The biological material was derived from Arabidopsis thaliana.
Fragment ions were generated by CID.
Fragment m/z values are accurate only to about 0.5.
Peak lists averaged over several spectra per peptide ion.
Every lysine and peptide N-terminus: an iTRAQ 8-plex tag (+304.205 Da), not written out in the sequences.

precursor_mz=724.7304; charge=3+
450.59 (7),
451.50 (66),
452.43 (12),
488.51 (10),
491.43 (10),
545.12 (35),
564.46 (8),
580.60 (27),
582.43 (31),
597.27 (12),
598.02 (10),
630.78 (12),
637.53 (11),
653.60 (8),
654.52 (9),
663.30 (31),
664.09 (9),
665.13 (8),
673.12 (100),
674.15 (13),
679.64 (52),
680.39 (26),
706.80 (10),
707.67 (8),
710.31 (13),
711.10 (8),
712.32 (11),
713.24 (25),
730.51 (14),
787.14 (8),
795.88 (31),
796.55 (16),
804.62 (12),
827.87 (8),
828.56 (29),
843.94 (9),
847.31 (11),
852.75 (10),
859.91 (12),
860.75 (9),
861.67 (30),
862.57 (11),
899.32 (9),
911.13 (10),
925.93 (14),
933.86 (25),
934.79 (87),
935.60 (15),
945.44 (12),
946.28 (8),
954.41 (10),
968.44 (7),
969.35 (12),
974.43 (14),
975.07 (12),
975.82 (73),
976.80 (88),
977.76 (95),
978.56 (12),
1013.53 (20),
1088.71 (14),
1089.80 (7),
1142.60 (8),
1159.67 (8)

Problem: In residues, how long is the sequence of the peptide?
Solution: The peptide has 14 residues.

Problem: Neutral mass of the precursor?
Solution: Result 2171.169 Da; calc: (m/z − 1.00728) × 3.

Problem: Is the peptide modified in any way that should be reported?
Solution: None to report.

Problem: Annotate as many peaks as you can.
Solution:
y1+	451.50
y2+	582.43
y4+	828.56
y5++	450.59
y6+	1013.53
b1+	491.43
b3+	663.30
b6+	975.82
b7+	1088.71
b7++	545.12
b8+	1159.67
b8++	580.60
b9++	637.53
b10++	673.12
b11++	730.51
b12++	795.88
b13++	861.67
b12-H2O++	787.14
a2+ or y2-H2O+	564.46
y1+ iso1	452.43
b7+ iso1	1089.80

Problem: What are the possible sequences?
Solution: {"WTAQALLANADMMK": "99%"}

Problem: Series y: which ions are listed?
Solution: y1, y2, y4, y5 and y6.

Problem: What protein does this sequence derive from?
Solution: Eukaryotic translation initiation factor 3 subunit D (TIF3D1, P56820), residues 454 to 467.

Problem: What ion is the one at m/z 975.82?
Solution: Peak m/z 975.82 -> b6+: the first 6 residues (WTAQAL), charge 1+.

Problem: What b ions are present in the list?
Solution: b1, b3, b6, b7, b8, b9, b10, b11, b12 and b13.